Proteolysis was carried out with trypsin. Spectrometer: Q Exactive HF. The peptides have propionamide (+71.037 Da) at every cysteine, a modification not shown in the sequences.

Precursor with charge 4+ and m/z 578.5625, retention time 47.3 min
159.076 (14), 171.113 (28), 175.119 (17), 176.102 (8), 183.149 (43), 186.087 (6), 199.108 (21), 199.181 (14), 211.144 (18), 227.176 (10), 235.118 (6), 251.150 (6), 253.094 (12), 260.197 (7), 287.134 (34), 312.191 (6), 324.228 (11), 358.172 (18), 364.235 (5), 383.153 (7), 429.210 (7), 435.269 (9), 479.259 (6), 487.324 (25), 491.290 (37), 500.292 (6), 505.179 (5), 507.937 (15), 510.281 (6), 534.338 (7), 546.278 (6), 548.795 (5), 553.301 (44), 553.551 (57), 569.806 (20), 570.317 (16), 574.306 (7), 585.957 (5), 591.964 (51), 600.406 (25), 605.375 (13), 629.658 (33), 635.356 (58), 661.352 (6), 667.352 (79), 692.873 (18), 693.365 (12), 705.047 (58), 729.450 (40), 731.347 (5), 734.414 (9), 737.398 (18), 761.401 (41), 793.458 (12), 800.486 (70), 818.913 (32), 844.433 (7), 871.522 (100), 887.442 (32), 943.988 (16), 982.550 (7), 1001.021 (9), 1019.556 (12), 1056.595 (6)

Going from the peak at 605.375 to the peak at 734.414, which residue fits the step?
Peak-to-peak difference 129.039; matches glutamate (E), residue mass 129.043.

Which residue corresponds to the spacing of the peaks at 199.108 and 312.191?
The step is 113.083; leucine or isoleucine (L/I) has residue mass 113.084 and matches it.

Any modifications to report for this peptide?
Negative.

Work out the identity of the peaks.
175.119 y1 +R
435.269 y3 +FL
534.338 y4 +V
605.375 y5 +A
734.414 y6 +E
635.356 y10^2
692.873 y11^2 +D
761.401 y12^2 +H
507.937 y12^3
818.913 y13^2 +D
546.278 y13^3
887.442 y14^2 +H
591.964 y14^3
943.988 y15^2 +L
629.658 y15^3
667.352 y16^3 +L
705.047 y17^3 +I
737.398 y18^3 +P
553.301 y18^4
199.108 b2 +TP
312.191 b3 +I
171.113 a2
574.306 prec-NH3^4
183.149 PI-CO internal
199.181 IL-CO internal
211.144 PI internal
227.176 IL internal
251.150 LH internal
253.094 HD internal
324.228 PIL internal
364.235 LLH internal
479.259 LLHD internal
505.179 HDHD internal
553.551 y18^4 isotope

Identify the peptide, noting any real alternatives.
TPILLHDHDERLHEAVFLR
Conf.: firm
Probable second peptide in the scan: TGQAAELGGLLK (2+), giving b2 159.076, y2 260.197, b3 287.134, b4 358.172, b5 429.210, y5 487.324, y6 600.406, y7 729.450, y8 800.486, y9 871.522